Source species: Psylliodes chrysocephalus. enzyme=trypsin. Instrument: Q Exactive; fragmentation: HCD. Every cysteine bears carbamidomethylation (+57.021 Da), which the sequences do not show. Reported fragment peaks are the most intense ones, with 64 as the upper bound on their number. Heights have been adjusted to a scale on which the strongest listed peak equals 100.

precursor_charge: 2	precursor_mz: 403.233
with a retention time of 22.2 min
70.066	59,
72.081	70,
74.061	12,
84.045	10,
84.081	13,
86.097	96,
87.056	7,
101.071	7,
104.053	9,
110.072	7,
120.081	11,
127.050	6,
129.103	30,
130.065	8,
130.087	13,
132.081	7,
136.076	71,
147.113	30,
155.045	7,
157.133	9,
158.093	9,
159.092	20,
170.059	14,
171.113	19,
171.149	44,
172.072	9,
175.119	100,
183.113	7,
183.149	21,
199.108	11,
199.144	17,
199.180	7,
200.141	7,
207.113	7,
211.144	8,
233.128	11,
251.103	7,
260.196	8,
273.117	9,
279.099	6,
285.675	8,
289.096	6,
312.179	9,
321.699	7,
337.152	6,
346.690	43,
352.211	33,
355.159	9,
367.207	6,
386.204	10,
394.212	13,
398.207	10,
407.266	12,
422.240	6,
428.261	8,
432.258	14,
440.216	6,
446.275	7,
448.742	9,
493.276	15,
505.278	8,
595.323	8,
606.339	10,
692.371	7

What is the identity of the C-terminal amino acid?
Arginine, symbol R.

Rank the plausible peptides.
IPYSGIR (prob. 0.90)

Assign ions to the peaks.
- y1, 175.119
- y4, 432.258
- y5, 595.323
- y6, 692.371
- y6^2+, 346.690
- b2, 211.144
- y1-NH3, 158.093
- a2, 183.149
- Imm-P, 70.066
- Imm-L/I, 86.097
- Imm-Y, 136.076

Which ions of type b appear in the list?
b2.